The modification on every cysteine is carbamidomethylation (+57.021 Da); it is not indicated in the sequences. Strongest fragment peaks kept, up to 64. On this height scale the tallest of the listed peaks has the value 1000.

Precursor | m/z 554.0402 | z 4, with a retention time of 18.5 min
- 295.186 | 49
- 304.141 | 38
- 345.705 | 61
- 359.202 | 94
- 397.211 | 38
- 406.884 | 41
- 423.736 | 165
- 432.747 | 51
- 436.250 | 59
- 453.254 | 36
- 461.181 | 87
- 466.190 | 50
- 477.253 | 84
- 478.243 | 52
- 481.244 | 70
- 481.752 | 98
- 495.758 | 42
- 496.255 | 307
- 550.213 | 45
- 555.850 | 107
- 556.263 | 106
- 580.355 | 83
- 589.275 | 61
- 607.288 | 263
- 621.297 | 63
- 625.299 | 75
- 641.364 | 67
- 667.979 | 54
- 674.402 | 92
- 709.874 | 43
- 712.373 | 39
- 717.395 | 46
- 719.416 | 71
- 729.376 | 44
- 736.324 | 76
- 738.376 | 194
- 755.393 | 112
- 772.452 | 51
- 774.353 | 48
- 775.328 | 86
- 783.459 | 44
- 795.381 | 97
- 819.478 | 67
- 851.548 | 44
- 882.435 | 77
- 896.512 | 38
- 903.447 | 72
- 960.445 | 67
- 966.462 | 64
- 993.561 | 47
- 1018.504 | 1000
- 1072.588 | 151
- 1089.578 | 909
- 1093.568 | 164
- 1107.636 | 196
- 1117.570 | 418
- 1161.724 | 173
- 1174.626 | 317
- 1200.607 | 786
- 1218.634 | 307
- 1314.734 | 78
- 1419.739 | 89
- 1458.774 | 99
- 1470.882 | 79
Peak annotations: 496.26 = y4; 625.30 = y5; 738.38 = y6; 882.44 = y8; 580.36 = b6; 423.74 = b8²⁺; 481.24 = b9²⁺; 1018.50 = b10; 1117.57 = b11; 1218.63 = b12; 406.88 = b12³⁺; 709.87 = b14²⁺; 478.24 = y4-H2O; 607.29 = y5-H2O; 304.14 = y5-H2O²⁺; 1200.61 = b12-H2O; 729.38 = b15-H2O²⁺; 1089.58 = a11; 397.21 = internal-GLEP
First choice: AVRVPGHEDGVTISGLEPDHK, very strong, 99%
Molecular formula: C95H153N29O32
Precursor error: +3.6 ppm
Share of listed intensity explained: 57%
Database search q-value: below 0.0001
Source protein: Tenascin-X (TNXB, P22105)
Organism: Homo sapiens
Neutral mass: 2212.132 Da
Stretches of unproven order: A1-G6, H7-E8, P18-K21

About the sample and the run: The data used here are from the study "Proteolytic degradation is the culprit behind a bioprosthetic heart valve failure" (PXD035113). The sample is from Homo sapiens. Digestion: trypsin. Spectra from maXis.